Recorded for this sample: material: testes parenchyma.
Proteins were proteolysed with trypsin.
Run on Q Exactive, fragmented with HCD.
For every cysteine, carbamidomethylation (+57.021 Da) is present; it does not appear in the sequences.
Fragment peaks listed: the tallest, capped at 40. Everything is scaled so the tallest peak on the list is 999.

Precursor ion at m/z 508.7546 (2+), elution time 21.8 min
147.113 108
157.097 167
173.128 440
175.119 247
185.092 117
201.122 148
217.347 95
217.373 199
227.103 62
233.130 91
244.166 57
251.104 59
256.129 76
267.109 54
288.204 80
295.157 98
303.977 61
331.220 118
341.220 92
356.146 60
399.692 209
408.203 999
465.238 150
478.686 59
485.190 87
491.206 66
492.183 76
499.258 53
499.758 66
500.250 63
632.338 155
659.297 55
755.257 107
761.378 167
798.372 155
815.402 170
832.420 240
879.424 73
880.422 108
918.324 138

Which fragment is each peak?
* 157.10 = a2
* 175.12 = y1
* 185.09 = b2
* 256.13 = b3
* 288.20 = y2
* 408.20 = y7-NH3²⁺
* 465.24 = y8²⁺
* 632.34 = y5
* 761.38 = y6
* 832.42 = y7

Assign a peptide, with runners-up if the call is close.
1) SPAETNELR, confident

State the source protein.
NEDD4-binding protein 1 (N4BP1, A0A3Q1ME40), residues 851 to 859.